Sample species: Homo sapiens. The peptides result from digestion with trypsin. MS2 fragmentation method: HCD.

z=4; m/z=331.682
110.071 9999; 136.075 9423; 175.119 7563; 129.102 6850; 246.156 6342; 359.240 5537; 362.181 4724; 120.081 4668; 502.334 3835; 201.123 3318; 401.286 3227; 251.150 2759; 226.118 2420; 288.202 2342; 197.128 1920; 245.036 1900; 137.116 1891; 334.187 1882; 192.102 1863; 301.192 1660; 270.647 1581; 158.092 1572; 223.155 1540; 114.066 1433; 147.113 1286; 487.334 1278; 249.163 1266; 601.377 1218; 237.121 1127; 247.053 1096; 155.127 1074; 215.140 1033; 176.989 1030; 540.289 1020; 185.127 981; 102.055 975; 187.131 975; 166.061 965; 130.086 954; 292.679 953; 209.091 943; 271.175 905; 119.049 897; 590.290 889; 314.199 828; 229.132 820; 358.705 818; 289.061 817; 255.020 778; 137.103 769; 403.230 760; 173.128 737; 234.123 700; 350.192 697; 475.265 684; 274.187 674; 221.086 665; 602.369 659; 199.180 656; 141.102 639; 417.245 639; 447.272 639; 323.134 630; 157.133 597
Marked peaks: 175.12 [y(1) +R] | 246.16 [y(2) +A] | 359.24 [y(3) +L] | 487.33 [y(4) +K] | 601.38 [y(5) +N] | 301.19 [y(5)++] | 358.71 [y(6)++ +N(+0.98)] | 158.09 [y(1)-NH3] | 229.13 [y(2)-NH3] | 292.68 [y(5)-NH3++] | 350.19 [y(6)-NH3++] | 362.18 [b(3)-H2O] | 475.27 [b(4)-H2O] | 590.29 [b(5)-H2O] | 102.06 [a(1)] | 215.14 [a(2)] | 110.07 [Imm-H]
Peptide matches:
- ELHLDN(+0.98)NKLAR | 0.95
PTMs: deamidation on N6 | Cleavages seen: 6 of 10 | Species: Homo sapiens | Observed mass: 1322.699 Da | Residues the ladder does not order: E1-D5